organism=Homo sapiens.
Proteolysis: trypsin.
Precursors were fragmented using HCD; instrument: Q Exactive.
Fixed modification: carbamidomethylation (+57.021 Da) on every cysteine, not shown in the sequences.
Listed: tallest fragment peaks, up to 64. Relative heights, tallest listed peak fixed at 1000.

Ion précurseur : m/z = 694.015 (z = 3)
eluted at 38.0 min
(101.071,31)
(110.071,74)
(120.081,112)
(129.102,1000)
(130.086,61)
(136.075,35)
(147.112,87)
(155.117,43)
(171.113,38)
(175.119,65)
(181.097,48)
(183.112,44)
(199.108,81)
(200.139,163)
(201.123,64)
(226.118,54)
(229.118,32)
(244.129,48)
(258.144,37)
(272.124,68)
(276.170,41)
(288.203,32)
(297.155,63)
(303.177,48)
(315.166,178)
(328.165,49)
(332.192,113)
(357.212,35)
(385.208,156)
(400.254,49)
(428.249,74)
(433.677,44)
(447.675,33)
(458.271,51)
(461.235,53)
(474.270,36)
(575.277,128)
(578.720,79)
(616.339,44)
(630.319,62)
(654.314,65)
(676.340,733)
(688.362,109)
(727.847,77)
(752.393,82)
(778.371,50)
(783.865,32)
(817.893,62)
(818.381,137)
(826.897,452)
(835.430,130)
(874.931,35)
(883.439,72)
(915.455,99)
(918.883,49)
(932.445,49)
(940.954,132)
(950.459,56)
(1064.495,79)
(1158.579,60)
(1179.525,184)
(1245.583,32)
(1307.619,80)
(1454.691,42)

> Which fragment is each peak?
- y1, 147.112
- y3, 332.192
- y4, 461.235
- y5, 575.277
- y6, 688.362
- y7, 835.430
- y8, 950.459
- y9, 1064.495
- y10, 1179.525
- y11, 1307.619
- y11²⁺, 654.314
- y12, 1454.691
- y12²⁺, 727.847
- y13²⁺, 778.371
- y14²⁺, 826.897
- y15²⁺, 883.439
- y16²⁺, 940.954
- b2, 200.139
- b3, 315.166
- b4, 428.249
- b15²⁺, 874.931
- y1-H2O, 129.102
- y1-NH3, 130.086
- y2-NH3, 258.144
- y8-H2O, 932.445
- y14-H2O²⁺, 817.893
- y14-NH3²⁺, 818.381
- b2-NH3, 183.112
- b3-H2O, 297.155
- a4, 400.254
- int. PT-CO, 171.113
- int. PT-H2O, 181.097
- int. PT, 199.108
- int. DL-CO, 201.123
- int. DL, 229.118
- int. KD, 244.129
- int. FK, 276.170
- int. KDL, 357.212
- int. PTFK, 474.270
- imm Q, 101.071
- imm F, 120.081

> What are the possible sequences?
AKDLPTFKDNDFLNEGQK
Match probability: 99%